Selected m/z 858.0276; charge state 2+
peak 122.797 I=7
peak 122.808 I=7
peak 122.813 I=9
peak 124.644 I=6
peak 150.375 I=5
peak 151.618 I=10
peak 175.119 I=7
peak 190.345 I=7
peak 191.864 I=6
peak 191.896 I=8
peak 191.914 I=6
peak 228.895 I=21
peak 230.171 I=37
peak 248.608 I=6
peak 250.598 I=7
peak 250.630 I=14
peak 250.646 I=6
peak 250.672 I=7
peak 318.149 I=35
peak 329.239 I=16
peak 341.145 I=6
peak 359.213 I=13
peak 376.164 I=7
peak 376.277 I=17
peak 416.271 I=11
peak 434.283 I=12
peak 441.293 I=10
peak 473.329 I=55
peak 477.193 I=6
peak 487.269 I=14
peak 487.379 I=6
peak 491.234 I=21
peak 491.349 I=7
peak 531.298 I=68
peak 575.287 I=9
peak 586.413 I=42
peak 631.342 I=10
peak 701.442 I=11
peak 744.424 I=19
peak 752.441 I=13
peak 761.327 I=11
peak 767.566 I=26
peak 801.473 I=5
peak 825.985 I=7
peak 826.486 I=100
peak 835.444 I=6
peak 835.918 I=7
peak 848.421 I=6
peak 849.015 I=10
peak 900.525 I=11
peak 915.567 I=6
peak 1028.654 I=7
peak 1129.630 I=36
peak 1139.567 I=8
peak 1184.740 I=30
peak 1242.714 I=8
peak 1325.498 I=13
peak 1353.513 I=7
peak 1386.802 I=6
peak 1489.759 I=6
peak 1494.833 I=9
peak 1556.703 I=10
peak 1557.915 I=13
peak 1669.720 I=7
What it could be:
  (tmt)-VSDGVLTIDLPK(tmt) | 0.99
Mods: a TMT 6/10/11-plex tag on the N-terminus and a TMT 6/10/11-plex tag on K12; Elemental formula: C72[13C]8H137N15[15N]2O23; Precursor error: +7.2 ppm; Explained intensity: 38%; Backbone bonds with an ion: 9 of 11; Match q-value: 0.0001; Observed mass: 1714.041 Da; Order taken from the database: G4-V5, T7-I8
Marked peaks:
peak 122.797 I=7 = ?
peak 122.808 I=7 = ?
peak 122.813 I=9 = ?
peak 124.644 I=6 = ?
peak 150.375 I=5 = ?
peak 151.618 I=10 = ?
peak 175.119 I=7 = ?
peak 190.345 I=7 = ?
peak 191.864 I=6 = ?
peak 191.896 I=8 = ?
peak 191.914 I=6 = ?
peak 228.895 I=21 = ?
peak 230.171 I=37 = tag ion
peak 248.608 I=6 = ?
peak 250.598 I=7 = ?
peak 250.630 I=14 = ?
peak 250.646 I=6 = ?
peak 250.672 I=7 = ?
peak 318.149 I=35 = ?
peak 329.239 I=16 = b1
peak 341.145 I=6 = ?
peak 359.213 I=13 = ?
peak 376.164 I=7 = ?
peak 376.277 I=17 = y1
peak 416.271 I=11 = b2
peak 434.283 I=12 = ?
peak 441.293 I=10 = ?
peak 473.329 I=55 = y2
peak 477.193 I=6 = ?
peak 487.269 I=14 = ?
peak 487.379 I=6 = ?
peak 491.234 I=21 = ?
peak 491.349 I=7 = ?
peak 531.298 I=68 = b3
peak 575.287 I=9 = ?
peak 586.413 I=42 = y3
peak 631.342 I=10 = ?
peak 701.442 I=11 = y4
peak 744.424 I=19 = ?
peak 752.441 I=13 = ?
peak 761.327 I=11 = ?
peak 767.566 I=26 = ?
peak 801.473 I=5 = ?
peak 825.985 I=7 = ?
peak 826.486 I=100 = ?
peak 835.444 I=6 = ?
peak 835.918 I=7 = ?
peak 848.421 I=6 = ?
peak 849.015 I=10 = p-H2O++
peak 900.525 I=11 = ?
peak 915.567 I=6 = y6
peak 1028.654 I=7 = y7
peak 1129.630 I=36 = b9
peak 1139.567 I=8 = ?
peak 1184.740 I=30 = y9
peak 1242.714 I=8 = b10
peak 1325.498 I=13 = ?
peak 1353.513 I=7 = ?
peak 1386.802 I=6 = y11
peak 1489.759 I=6 = ?
peak 1494.833 I=9 = ?
peak 1556.703 I=10 = ?
peak 1557.915 I=13 = ?
peak 1669.720 I=7 = ?

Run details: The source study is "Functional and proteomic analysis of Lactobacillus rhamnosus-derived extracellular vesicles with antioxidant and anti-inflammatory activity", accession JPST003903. This one is from Lacticaseibacillus rhamnosus. Sample conditions: strain: BS-Pro-8 (KCTC 15876BP); material: bacterial vesicles (extracellular vesicles and cell-derived vesicles, pooled); method: TMT 6-plex, nano-LC C18, Orbitrap Exploris 480; tmt channels: extracellular vesicles and cell-derived vesicles. enzyme=trypsin. The peptide ions were fragmented by HCD.